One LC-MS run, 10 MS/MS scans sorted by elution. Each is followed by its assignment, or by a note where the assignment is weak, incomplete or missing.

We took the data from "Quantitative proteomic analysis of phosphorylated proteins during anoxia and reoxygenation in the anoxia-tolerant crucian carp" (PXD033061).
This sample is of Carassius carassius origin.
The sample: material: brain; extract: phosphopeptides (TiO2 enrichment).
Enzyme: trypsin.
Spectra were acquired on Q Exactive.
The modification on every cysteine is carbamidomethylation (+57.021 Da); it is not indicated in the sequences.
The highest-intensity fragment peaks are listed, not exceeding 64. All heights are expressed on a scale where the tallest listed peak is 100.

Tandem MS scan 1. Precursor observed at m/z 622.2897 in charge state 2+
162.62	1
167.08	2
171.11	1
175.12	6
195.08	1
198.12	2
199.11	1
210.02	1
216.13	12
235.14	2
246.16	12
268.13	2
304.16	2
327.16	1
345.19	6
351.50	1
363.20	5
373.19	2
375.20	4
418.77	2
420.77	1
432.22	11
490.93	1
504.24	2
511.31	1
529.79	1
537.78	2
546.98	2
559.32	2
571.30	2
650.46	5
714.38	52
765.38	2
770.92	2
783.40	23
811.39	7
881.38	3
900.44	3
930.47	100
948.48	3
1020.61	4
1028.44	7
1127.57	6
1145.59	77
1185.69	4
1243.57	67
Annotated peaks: y1 at 175.12 | y2 at 246.16 | y3 at 375.20 | y4 at 504.24 | y6 at 714.38 | y7 at 881.38 | y8 at 1028.44 | b2 at 216.13 | b3 at 363.20 | y7-H3PO4 at 783.40 | y8-H3PO4 at 930.47 | y9-H3PO4++ at 529.79 | b2-H2O at 198.12 | b2-NH3 at 199.11 | b3-H2O at 345.19 | b4-H3PO4 at 432.22 | b8-H3PO4 at 900.44 | p at 1243.57
Best match: SKFS[+79.9663]PIEEAR (prob. 0.99)

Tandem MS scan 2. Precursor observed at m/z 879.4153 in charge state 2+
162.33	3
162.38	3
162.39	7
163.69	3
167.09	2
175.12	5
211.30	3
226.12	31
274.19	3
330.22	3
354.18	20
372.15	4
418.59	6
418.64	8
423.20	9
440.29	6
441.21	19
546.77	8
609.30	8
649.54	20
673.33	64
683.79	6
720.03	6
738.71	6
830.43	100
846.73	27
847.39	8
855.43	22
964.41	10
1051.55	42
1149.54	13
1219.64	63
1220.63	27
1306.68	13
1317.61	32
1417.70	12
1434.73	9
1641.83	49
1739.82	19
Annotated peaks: y1 at 175.12 | y6 at 673.33 | y10 at 1149.54 | y12 at 1317.61 | b2 at 226.12 | b3 at 354.18 | b4 at 441.21 | b6 at 609.30 | y8-H3PO4 at 855.43 | y10-H3PO4 at 1051.55 | y12-H3PO4 at 1219.64 | y13-H3PO4 at 1306.68 | y14-H3PO4 at 1434.73 | b4-H2O at 423.20 | p-H3PO4++ at 830.43
Best match: PQQSPAPVLS[+79.9663]PGSQER (prob. 0.90)

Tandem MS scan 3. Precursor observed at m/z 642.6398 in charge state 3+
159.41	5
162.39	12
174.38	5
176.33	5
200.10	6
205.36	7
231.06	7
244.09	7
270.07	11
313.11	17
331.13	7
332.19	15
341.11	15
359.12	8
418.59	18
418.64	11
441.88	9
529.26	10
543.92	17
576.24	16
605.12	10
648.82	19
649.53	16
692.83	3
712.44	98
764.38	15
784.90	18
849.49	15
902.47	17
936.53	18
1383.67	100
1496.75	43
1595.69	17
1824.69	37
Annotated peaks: y3 at 332.19 | y7 at 712.44 | y8 at 849.49 | y9 at 936.53 | y12++ at 648.82 | y13 at 1383.67 | y14 at 1496.75 | b2 at 231.06 | b4 at 359.12 | b3-H2O at 270.07 | b4-H2O at 341.11 | a4 at 331.13 | internal-GAA at 200.10 | internal-N[+0.9840]GA at 244.09
Best match: DN[+0.9840]GAALSCEASHPALVGQK (prob. 0.90)

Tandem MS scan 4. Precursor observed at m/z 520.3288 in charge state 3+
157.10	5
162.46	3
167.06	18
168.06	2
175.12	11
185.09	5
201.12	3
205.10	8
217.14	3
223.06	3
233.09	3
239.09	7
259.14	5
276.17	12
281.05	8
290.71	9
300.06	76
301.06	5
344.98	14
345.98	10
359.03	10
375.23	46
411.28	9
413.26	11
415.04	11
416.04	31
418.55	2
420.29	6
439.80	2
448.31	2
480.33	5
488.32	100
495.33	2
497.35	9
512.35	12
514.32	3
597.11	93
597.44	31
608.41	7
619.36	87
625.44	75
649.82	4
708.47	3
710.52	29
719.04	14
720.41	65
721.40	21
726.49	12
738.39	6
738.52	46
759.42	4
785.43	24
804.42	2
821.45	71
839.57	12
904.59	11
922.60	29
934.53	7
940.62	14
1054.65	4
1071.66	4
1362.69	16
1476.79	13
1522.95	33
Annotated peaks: y1 at 175.12 | y2 at 276.17 | y3 at 375.23 | y4 at 488.32 | y5 at 619.36 | y6 at 720.41 | y7 at 821.45 | y8 at 934.53 | b5 at 512.35 | b6 at 625.44 | b7 at 738.52 | b8 at 839.57 | b8++ at 420.29 | b9 at 940.62 | b10 at 1071.66 | y2-NH3 at 259.14 | y7-NH3 at 804.42 | b5-NH3 at 495.33 | b6-NH3 at 608.41 | b8-H2O++ at 411.28 | b9-H2O at 922.60 | a6 at 597.44 | p-H2O+++ at 514.32 | internal-VT at 201.12 | internal-TM-CO at 205.10 | internal-TM at 233.09
Best match: K[+14.0157]LKGAILTTMLVTR (prob. 0.45) or KLK[+14.0157]GAILTTMLVTR (prob. 0.45) or none of these (prob. 0.10)

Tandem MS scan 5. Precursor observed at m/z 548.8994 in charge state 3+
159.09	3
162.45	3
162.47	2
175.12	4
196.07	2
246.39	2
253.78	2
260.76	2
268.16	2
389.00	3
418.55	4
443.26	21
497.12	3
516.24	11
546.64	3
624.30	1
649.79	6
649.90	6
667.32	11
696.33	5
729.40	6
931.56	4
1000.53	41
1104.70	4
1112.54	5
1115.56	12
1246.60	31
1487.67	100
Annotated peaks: y1 at 175.12 | y6 at 729.40 | y7++ at 443.26 | y8 at 1000.53 | y9 at 1115.56 | y10 at 1246.60 | y11++ at 667.32 | p-H3PO4+++ at 516.24 | imm(W) at 159.09
Best match: S[+79.9663]SGSMDDRPSLWAR (prob. 0.60) or SS[+79.9663]GSMDDRPSLWAR (prob. 0.35)

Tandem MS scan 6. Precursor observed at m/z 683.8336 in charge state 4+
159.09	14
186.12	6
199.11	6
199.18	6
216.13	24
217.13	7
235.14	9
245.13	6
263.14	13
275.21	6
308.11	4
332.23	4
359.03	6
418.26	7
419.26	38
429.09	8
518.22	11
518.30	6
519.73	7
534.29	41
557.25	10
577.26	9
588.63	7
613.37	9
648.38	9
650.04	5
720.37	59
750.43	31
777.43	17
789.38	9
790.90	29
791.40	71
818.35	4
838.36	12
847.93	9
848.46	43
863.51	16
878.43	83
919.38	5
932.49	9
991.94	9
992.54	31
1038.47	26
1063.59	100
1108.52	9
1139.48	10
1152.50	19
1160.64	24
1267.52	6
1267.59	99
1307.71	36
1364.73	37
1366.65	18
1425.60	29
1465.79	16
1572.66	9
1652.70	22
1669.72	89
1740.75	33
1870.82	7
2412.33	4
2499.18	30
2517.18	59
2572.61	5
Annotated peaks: none made
Best match: unidentified

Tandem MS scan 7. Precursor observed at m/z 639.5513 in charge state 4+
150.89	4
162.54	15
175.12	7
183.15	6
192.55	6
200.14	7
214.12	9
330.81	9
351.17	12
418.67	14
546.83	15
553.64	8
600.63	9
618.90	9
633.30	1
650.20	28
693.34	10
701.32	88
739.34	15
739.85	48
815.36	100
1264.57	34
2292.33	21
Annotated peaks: y1 at 175.12 | y6 at 701.32 | y6++ at 351.17 | y7 at 815.36 | b12 at 1264.57 | b14++ at 739.34 | internal-VN at 214.12 | b14++ isotope at 739.85
Best match: DKMAGHSLGYGFVNYVNPNDAER at M+1 (prob. 0.60) or none of these (prob. 0.40)

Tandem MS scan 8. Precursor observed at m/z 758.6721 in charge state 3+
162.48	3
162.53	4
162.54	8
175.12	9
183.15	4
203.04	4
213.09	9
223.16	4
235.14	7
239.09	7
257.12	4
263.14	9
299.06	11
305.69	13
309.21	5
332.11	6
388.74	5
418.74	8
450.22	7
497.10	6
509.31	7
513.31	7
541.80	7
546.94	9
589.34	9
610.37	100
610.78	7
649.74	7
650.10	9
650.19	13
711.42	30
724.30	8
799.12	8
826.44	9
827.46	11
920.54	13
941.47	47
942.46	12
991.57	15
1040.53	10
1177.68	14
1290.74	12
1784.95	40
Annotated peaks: y1 at 175.12 | y4 at 513.31 | y5 at 610.37 | y5++ at 305.69 | y6 at 711.42 | y7 at 826.44 | y8 at 941.47 | y9 at 1040.53 | b2 at 263.14 | a2 at 235.14 | internal-DDT at 332.11
Best match: YVFQAGQS[+79.9663]SGEVDDTPPQIR (prob. 0.45) or YVFQAGQSS[+79.9663]GEVDDTPPQIR (prob. 0.40)

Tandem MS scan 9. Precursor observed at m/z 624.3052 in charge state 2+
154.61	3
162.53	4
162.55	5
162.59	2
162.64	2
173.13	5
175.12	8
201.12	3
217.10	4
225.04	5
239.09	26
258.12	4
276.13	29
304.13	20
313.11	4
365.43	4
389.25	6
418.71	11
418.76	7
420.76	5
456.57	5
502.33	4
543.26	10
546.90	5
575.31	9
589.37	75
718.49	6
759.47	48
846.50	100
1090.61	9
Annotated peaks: y1 at 175.12 | y3 at 389.25 | y4 at 502.33 | y5 at 589.37 | y7 at 759.47 | y8 at 846.50 | b3-H3PO4 at 304.13 | p-H3PO4++ at 575.31 | internal-IS-CO at 173.13 | internal-IS at 201.12
Best match: SS[+79.9663]FSGISILTR (prob. 0.55) or S[+79.9663]SFSGISILTR (prob. 0.45)

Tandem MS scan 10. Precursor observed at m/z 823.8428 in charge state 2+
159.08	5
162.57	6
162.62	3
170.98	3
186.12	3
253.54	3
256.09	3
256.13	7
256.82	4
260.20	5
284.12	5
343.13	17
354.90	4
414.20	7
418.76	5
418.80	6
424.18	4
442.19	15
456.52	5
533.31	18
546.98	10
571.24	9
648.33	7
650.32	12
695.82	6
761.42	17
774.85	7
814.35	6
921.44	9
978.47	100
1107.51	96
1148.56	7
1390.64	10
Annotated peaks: y2 at 260.20 | y4 at 533.31 | y5 at 648.33 | y6 at 761.42 | y7 at 921.44 | y8 at 978.47 | y9 at 1107.51 | b2 at 159.08 | y12-H3PO4 at 1390.64 | y12-H3PO4++ at 695.82 | b3-H2O at 256.09 | b4-H3PO4 at 343.13 | b5-H3PO4 at 442.19 | b6-H3PO4 at 571.24 | p-H3PO4++ at 774.85
Best match: SADS[+79.9663]VEGCLDCLLK (prob. 0.98)